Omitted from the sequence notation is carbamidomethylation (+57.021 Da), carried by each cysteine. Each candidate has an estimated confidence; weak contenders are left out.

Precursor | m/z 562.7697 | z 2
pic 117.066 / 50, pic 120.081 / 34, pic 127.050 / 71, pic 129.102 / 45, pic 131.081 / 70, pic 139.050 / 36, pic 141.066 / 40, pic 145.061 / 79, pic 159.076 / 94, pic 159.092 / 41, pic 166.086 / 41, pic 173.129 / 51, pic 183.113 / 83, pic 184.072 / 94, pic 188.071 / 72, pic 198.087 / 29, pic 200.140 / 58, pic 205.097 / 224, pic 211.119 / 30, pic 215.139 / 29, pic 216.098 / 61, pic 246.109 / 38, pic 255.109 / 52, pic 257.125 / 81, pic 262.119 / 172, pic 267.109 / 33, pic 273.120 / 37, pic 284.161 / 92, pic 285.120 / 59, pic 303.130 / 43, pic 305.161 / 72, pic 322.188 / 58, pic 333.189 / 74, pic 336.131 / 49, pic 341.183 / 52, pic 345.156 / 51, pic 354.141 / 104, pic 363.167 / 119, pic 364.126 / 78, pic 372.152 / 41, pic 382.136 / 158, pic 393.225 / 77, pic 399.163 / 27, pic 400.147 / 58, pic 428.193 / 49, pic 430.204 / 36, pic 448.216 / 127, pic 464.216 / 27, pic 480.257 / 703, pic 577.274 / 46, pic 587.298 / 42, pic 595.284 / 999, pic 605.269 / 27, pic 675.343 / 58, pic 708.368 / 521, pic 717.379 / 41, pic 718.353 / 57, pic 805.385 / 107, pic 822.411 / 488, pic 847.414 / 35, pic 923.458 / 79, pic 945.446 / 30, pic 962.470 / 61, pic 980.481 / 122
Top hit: GSGTNLDSARF
Match confidence: confident
PTMs: none | Calculated mass: 1123.5258 Da | Matched intensity: 66% | Cleavages seen: 9 of 10 | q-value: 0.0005 | Protein match: L-lactate dehydrogenase (ldh-1, Q27888) | Residues the ladder does not order: G1-S2
Peak labels: 595.284 y5; 480.257 y4; 708.368 y6; 822.411 y7; 980.481 y9; 805.385 y7-NH3; 159.076 internal GT; 184.072 b3-H2O; 923.458 y8; 145.061 b2; 393.225 y3; 305.161 y2-NH3; 127.050 b2-H2O; 131.081 internal GT-CO; 962.470 y9-H2O; 216.098 internal TN; 285.120 b4-H2O; 400.147 b5-NH3; 322.188 y2; 255.109 internal GTN-H2O; 117.066 a2; 577.274 y5-H2O; 303.130 b4; 166.086 y1; 141.066 internal GT-H2O; 246.109 internal SGT; 273.120 internal GTN; 430.204 internal DSAR; 120.081 imm F; 198.087 internal TN-H2O; 399.163 b5-H2O

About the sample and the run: The origin of the sample is Caenorhabditis elegans. Enzyme: chymotrypsin.